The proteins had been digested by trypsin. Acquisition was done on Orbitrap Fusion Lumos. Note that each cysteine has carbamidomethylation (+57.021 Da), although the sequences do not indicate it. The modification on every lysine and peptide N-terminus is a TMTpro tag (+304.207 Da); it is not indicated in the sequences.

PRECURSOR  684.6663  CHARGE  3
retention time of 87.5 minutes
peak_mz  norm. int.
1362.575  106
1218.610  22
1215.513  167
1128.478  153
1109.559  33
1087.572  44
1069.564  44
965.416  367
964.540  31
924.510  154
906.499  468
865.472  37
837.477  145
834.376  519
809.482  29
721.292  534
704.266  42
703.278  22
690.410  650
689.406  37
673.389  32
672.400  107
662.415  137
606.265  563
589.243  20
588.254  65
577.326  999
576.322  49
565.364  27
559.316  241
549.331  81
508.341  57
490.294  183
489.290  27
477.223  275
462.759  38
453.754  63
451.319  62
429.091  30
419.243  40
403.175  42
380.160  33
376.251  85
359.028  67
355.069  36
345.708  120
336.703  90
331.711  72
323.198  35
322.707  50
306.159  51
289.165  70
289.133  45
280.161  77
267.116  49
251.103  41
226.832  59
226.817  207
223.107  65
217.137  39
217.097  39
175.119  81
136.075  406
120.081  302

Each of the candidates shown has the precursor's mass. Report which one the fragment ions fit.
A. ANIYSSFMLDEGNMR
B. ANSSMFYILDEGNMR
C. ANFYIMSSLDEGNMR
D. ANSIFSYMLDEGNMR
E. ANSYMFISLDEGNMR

D
Ion matches (b and y): 11 for A, 10 for B, 9 for C, 18 for D and 10 for E.

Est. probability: 99%
Fragment annotation: 120.081 [imm F], 136.075 [imm Y], 175.119 [y1], 223.107 [internal-SY-CO], 251.103 [internal-SY], 289.133 [y2-NH3], 306.159 [y2], 376.251 [b1], 403.175 [y3-NH3], 477.223 [y4], 490.294 [b2], 549.331 [a3], 559.316 [b3-H2O], 577.326 [b3], 588.254 [y5-H2O], 589.243 [y5-NH3], 606.265 [y5], 662.415 [a4], 672.400 [b4-H2O], 673.389 [b4-NH3], 690.410 [b4], 703.278 [y6-H2O], 704.266 [y6-NH3], 721.292 [y6], 809.482 [a5], 834.376 [y7], 837.477 [b5], 906.499 [b6-H2O], 924.510 [b6], 965.416 [y8], 1069.564 [b7-H2O], 1087.572 [b7], 1128.478 [y9], 1215.513 [y10], 1218.610 [b8], 1362.575 [y11]